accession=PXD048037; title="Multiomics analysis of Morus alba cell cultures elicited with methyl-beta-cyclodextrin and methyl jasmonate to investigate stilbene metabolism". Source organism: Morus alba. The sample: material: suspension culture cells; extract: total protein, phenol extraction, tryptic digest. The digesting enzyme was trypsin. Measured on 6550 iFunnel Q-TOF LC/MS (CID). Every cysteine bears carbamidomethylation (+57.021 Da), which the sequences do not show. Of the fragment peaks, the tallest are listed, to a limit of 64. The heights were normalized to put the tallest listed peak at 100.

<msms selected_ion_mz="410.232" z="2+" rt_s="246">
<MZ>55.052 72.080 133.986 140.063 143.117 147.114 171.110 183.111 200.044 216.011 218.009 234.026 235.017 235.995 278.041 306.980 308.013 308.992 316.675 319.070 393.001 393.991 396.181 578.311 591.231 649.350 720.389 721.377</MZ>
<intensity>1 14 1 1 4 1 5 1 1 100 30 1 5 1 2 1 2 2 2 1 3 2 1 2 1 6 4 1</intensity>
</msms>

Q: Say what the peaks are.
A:
* 72.08 = immonium V
* 649.35 = y7
* 171.11 = b2
* 143.12 = a2
* 720.39 = y8
* 578.31 = y6
* 147.11 = y1

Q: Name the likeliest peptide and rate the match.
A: VAATASTAK (prob. 0.99)

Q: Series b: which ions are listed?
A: b2.

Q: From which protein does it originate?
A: Quinone oxidoreductase-like protein (L484_020497, W9S0M4, Morus notabilis), residues 194 to 202.

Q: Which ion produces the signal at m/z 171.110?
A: Peak m/z 171.110 -> b2: the first 2 residues (VA), charge 1+.